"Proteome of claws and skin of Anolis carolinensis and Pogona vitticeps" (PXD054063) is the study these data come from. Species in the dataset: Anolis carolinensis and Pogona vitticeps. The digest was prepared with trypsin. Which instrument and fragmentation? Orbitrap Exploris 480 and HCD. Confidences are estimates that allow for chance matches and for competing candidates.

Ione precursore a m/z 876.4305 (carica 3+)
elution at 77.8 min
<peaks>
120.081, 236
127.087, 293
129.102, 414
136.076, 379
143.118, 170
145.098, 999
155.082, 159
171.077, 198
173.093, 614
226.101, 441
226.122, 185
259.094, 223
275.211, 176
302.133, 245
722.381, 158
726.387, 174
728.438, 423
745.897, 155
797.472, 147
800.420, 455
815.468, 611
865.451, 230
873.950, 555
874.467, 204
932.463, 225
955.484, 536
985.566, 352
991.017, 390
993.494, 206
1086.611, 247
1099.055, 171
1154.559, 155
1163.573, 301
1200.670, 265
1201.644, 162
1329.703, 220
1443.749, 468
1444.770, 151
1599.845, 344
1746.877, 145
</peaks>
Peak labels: 275.211 is y(2) | 728.438 is y(6) | 815.468 is y(7) | 985.566 is y(9) | 1086.611 is y(10) | 1200.670 is y(11) | 1329.703 is y(12) | 1443.749 is y(13) | 722.381 is y(13)++ | 1599.845 is y(15) | 800.420 is y(15)++ | 1746.877 is y(16) | 873.950 is y(16)++ | 955.484 is y(17)++ | 991.017 is y(18)++ | 1099.055 is y(20)++ | 1163.573 is y(21)++ | 173.093 is b(2) | 302.133 is b(3) | 129.102 is y(1)-H2O | 865.451 is y(16)-NH3++ | 1154.559 is y(21)-H2O++ | 155.082 is b(2)-H2O | 145.098 is a(2) | 259.094 is int EE | 120.081 is Imm-F | 136.076 is Imm-Y
Possible identities: {"TAEECLAYFGVNENTGLSPEQVKK": "99%"}
Elemental formula: C114H179N29O40S | Monoisotopic mass: 2626.2585 Da | Error: +4.3 ppm | Intensity explained: 78% | From protein: Calcium-transporting ATPase (ATP2A1, A0ABM5GSL3) | Protein positions: 8-31 | Precursor neutral mass: 2626.270 Da | Stretches of unproven order: T1-A2, C5-L6, G10-V11, G16-L17, P19-V22